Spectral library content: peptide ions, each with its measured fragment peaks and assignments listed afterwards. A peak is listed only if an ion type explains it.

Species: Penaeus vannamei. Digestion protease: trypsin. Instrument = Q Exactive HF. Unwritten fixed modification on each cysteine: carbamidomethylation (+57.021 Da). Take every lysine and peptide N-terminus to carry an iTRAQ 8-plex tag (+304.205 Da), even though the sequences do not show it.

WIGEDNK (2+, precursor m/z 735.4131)
305.210  70 <cleaved tag>
451.316  70 <y1>
463.295  36 <a1>
491.290  100 <b1>
565.360  54 <y2>
576.384  10 <a2>
604.375  46 <b2>
661.397  9 <b3>
680.388  15 <y3>
790.447  11 <b4>
866.452  53 <y5>
905.466  24 <b5>
979.537  39 <y6>
1019.512  9 <b6>
P(correct): 0.99

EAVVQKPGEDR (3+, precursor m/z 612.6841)
175.119  100 <y1>
290.146  47 <y2>
402.167  35 <y3-17>
434.254  54 <b1>
505.289  35 <b2>
573.259  89 <y5>
604.361  52 <b3>
632.395  33 <b6(2+)>
701.900  20 <y10(2+)>
703.428  17 <b4>
831.474  26 <b5>
1005.565  16 <y6>
P(correct): 0.99

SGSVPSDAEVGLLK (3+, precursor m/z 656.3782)
102.055  8 <imm. E>
282.109  7 <internal-PSD-18>
300.118  19 <internal-PSD>
305.208  18 <cleaved tag>
371.156  8 <internal-PSDA>
451.313  100 <y1>
518.285  7 <b3-18>
536.295  10 <b3>
564.397  50 <y2>
617.357  13 <b4-18>
635.360  74 <b4>
677.480  7 <y3>
734.516  26 <y4>
934.472  15 <b7>
1005.516  9 <b8>
1134.552  23 <b9>
P(correct): 0.99

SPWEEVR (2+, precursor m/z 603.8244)
102.055  9 <imm. E>
112.087  5 <imm. R-17>
158.093  7 <y1-17>
159.091  8 <imm. W>
175.118  65 <y1>
257.160  11 <y2-17>
274.186  92 <y2>
364.246  9 <a1>
392.242  68 <b1>
403.228  21 <y3>
413.181  7 <internal-PWE>
532.270  8 <y4>
542.223  11 <internal-PWEE>
594.818  26 <prec-18(2+)>
675.370  7 <b3>
718.352  12 <y5>
798.378  6 <y6-17>
804.411  15 <b4>
815.403  100 <y6>
905.457  5 <a5>
933.456  21 <b5>
P(correct): 0.99